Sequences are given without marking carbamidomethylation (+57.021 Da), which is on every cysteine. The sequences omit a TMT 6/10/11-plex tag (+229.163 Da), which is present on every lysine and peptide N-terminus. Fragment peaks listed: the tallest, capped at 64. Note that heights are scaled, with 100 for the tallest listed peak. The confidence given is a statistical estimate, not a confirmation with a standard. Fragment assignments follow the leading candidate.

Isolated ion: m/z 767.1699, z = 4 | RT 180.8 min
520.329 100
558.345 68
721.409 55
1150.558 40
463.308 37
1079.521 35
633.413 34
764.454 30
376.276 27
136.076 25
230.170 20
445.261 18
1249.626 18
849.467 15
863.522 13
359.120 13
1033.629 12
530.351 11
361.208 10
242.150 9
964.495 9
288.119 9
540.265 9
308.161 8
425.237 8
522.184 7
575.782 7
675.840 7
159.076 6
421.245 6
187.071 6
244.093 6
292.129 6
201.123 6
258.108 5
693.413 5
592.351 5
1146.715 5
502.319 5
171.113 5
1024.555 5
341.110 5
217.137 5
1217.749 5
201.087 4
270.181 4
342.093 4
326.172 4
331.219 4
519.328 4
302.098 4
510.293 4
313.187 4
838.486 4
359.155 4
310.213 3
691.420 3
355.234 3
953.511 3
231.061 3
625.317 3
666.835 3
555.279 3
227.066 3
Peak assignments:
- y1+ +K, 376.276
- y2+ +S, 463.308
- y3+ +G, 520.329
- y4+ +L, 633.413
- y5+ +M, 764.454
- y6+ +V, 863.522
- y8+ +GL, 1033.629
- y9+ +L, 1146.715
- y10+ +A, 1217.749
- b1+ +T, 331.219
- b2+ +N, 445.261
- b3+ +L, 558.345
- b4+ +Y, 721.409
- b5+ +Q, 849.467
- b6+ +D, 964.495
- b7+ +D, 1079.521
- b8+ +A, 1150.558
- b9+ +V, 1249.626
- y3-H2O+, 502.319
- a3+, 530.351
- a4+, 693.413
- internal TG, 159.076
- internal AV, 171.113
- internal DA, 187.071
- internal EA, 201.087
- internal VT, 201.123
- internal DD, 231.061
- internal AGL, 242.150
- internal QD, 244.093
- internal GEA, 258.108
- internal GLV, 270.181
- internal TGE, 288.119
- internal YQ, 292.129
- internal DDA, 302.098
- internal AAGL, 313.187
- internal GLAL, 355.234
- internal QDD, 359.120
- internal TGEA, 359.155
- internal YQDD, 522.184
- immonium Y, 136.076
- intact tag, 230.170
Interpretation: TNLYQDDAVTGEAAGLALGLVMLGSK
Chance of being right: 99%
PTMs: only the fixed ones | Precursor error: -0.5 ppm | Explained intensity: 86% | Bonds covered: 18 of 25 | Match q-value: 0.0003 | Source protein: 26S proteasome non-ATPase regulatory subunit 1 (PSMD1, Q99460) | Position in protein: 499-524 | Species: Homo sapiens

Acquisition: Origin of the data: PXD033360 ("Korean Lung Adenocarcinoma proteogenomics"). Sample origin: Homo sapiens. Recorded for this sample: material: lung tissue; clinical group: never-smoker lung adenocarcinoma without EGFR or ALK alteration; extract: tryptic peptides, high-pH reversed-phase fraction, global proteome; fraction: 11. Digested with trypsin. The instrument was Q Exactive, and the fragmentation method was HCD.